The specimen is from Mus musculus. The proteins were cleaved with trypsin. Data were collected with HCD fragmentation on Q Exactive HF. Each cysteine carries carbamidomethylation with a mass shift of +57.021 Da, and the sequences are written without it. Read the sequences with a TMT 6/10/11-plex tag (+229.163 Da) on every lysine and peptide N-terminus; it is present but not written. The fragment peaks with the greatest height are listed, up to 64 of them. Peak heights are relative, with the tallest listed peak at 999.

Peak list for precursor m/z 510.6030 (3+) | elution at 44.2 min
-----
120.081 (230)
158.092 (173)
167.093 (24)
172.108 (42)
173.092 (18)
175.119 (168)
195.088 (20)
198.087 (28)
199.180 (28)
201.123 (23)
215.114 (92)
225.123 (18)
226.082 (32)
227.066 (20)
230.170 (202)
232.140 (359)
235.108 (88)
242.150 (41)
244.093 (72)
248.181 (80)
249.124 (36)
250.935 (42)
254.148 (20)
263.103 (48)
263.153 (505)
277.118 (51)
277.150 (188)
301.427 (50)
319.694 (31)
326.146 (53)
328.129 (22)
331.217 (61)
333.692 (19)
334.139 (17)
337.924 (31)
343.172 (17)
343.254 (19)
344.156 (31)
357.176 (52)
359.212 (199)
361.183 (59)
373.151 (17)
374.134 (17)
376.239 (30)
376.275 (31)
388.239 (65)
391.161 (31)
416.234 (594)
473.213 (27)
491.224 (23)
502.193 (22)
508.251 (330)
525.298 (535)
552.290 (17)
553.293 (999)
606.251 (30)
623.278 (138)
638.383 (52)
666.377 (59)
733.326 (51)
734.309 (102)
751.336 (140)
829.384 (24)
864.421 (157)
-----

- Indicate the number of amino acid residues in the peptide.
  Length: 11 residues.

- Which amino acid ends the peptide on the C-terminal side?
  Arginine [R].

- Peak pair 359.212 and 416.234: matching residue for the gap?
  The spacing of 57.022 matches glycine (G), whose residue mass is 57.021.

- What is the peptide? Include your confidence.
  #1 EGHILQDFEGR [0.99]

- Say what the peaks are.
  imm. F: 120.081
y1-NH3: 158.092
int. GH-CO: 167.093
y1: 175.119
int. GH: 195.088
y2-NH3: 215.114
intact tag: 230.170
y2: 232.140
int. DF-CO: 235.108
int. LQ: 242.150
int. QD: 244.093
int. FE-CO: 249.124
int. DF: 263.103
int. FE: 277.118
b3^2: 277.150
a1: 331.217
b4^2: 333.692
int. FEG: 334.139
y3-H2O: 343.172
y3-NH3: 344.156
int. LQD: 357.176
b1: 359.212
y3: 361.183
a2: 388.239
int. QDF: 391.161
b2: 416.234
y4-NH3: 491.224
y4: 508.251
a3: 525.298
b3: 553.293
y5-NH3: 606.251
y5: 623.278
a4: 638.383
b4: 666.377
y6-H2O: 733.326
y6-NH3: 734.309
y6: 751.336
y7: 864.421

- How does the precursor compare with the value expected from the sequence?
  The m/z should be 510.6018 in theory, so the error is +2.3 ppm.

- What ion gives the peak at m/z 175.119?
  It is y1 at m/z 175.119: the last residue (R), charge 1+.

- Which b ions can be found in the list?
  b1, b2, b3 and b4.

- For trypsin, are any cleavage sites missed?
  It has none.